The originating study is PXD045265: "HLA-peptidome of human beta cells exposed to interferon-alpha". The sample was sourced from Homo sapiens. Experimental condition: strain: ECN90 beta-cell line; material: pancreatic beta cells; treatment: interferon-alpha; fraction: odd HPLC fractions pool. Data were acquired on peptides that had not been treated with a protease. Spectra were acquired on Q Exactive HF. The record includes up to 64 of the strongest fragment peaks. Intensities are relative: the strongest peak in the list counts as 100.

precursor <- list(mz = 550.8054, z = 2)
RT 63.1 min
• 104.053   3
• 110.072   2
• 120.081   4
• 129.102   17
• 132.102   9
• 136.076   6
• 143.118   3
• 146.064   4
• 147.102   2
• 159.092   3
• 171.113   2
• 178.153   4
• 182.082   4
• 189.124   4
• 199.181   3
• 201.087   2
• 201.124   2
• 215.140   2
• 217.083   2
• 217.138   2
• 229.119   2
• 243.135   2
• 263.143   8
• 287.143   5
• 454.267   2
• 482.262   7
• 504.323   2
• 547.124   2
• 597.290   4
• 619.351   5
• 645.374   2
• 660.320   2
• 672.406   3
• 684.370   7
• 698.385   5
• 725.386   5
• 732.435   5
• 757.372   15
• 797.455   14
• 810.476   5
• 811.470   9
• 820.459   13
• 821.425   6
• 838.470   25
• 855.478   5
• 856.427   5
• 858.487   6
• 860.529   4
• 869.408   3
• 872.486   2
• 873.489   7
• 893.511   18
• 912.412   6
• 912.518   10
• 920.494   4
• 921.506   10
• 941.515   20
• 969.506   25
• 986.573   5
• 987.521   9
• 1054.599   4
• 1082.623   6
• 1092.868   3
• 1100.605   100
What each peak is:
ion	m/z
precursor	1100.605
b7	838.470
b8	969.506
a8	941.515
b7-18	820.459
y1	132.102
y2	263.143
b4	482.262
y5	619.351
a7	810.476
b6	725.386
y6	732.435
b5	597.290
y7	860.529
immonium M	104.053
y4	504.323
a4	454.267
Possible identities: {"(pyro)-QEKIDKLMI": 0.99}
Molecular formula: C49H85N11O15S | Precursor error: +1.4 ppm | Cleavages seen: 7 of 8 | Protein match: Alpha-enolase (ENO1, P06733) | Neutral mass: 1099.596 Da | Order not fixed by the main ion series: Q1-E2